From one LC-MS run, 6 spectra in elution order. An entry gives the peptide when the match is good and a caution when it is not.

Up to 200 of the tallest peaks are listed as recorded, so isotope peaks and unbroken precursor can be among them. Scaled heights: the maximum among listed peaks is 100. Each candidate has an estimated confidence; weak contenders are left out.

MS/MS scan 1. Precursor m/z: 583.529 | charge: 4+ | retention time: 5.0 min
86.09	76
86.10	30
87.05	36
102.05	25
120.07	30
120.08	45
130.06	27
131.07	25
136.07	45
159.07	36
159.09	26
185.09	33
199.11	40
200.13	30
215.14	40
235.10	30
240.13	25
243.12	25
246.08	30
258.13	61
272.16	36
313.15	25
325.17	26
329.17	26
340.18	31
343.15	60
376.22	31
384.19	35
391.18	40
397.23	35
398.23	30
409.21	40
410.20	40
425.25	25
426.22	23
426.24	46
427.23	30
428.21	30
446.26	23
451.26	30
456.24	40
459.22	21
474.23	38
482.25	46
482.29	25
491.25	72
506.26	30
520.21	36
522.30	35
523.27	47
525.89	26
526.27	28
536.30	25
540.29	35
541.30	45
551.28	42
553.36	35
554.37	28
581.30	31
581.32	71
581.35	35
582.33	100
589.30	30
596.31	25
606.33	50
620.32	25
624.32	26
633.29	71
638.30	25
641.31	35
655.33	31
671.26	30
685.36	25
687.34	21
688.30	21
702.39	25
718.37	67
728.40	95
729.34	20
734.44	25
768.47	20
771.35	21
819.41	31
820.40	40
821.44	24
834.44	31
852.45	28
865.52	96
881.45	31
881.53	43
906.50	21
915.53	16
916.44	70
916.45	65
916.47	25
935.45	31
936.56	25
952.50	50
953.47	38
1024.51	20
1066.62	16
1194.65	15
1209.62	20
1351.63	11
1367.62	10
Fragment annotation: no assignments
Likeliest peptide: unassigned
Precursor neutral mass: 2330.087 Da

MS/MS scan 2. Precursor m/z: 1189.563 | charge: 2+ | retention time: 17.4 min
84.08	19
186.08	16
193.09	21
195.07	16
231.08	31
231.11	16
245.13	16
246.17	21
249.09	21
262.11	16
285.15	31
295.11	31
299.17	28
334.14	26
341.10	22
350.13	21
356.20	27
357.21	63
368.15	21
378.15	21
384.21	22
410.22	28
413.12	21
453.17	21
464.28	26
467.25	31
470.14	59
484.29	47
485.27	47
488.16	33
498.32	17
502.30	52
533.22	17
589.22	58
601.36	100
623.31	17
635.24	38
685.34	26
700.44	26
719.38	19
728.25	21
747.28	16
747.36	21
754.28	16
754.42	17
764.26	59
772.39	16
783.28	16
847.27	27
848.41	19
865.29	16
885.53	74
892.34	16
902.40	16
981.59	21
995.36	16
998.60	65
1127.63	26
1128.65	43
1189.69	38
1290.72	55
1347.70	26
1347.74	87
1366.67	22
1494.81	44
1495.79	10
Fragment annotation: no assignments
Likeliest peptide: no reliable match
Precursor neutral mass: 2377.111 Da

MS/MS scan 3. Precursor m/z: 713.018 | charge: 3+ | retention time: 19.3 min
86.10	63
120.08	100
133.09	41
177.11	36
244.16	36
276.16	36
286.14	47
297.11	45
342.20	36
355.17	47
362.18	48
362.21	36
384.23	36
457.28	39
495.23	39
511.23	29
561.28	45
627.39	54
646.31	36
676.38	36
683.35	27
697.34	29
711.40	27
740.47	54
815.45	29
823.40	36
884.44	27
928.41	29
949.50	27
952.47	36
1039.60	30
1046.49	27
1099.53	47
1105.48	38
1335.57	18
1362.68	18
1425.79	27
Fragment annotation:
m/z 362.21: y3 +SQK
m/z 676.38: y6 +NSI
m/z 823.40: y7 +F
m/z 952.47: y8 +E
m/z 1099.53: y9 +F
m/z 646.31: b7
m/z 457.28: y4-H2O
m/z 297.11: b4-H2O
m/z 86.10: immonium L/I
m/z 120.08: immonium F
Likeliest peptide: EGGALAFSSFAFEFNSISQK
Probability correct: 90%
Not ruled out: none
Bonds covered: 6 of 19; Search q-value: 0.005; Precursor neutral mass: 2136.032 Da

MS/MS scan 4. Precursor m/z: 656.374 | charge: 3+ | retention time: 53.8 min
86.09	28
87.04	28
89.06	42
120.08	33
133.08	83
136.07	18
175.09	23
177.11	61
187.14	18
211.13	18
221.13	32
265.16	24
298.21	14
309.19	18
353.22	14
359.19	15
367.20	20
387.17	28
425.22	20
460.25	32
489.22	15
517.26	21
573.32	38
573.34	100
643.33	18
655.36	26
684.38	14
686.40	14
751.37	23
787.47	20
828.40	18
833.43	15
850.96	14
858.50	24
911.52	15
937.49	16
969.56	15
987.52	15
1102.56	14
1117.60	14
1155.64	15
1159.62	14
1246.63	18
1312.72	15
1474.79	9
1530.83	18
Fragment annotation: no assignments
Likeliest peptide: no reliable match
Precursor neutral mass: 1966.100 Da

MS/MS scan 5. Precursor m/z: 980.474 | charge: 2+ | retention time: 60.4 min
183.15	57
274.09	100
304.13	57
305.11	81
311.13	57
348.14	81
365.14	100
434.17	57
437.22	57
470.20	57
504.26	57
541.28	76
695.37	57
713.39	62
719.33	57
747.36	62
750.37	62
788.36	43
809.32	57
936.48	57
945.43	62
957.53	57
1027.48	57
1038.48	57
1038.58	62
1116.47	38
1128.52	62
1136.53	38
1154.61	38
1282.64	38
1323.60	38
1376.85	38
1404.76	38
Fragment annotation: no assignments
Likeliest peptide: unknown
Precursor neutral mass: 1958.933 Da

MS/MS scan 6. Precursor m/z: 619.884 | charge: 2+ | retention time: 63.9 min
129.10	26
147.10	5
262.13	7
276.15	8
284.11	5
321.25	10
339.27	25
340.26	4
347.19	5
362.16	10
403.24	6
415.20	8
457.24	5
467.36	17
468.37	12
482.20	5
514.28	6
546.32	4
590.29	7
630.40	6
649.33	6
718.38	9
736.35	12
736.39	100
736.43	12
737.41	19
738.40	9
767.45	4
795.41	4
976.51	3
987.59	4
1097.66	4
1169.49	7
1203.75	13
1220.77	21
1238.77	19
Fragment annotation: no assignments
Likeliest peptide: no reliable match
Precursor neutral mass: 1237.753 Da

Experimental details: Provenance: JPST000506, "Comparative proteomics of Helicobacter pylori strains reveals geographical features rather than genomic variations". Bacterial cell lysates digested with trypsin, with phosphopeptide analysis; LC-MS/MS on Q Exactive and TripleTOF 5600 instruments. The sample: organism: Helicobacter pylori. Digestion of the proteins employed trypsin.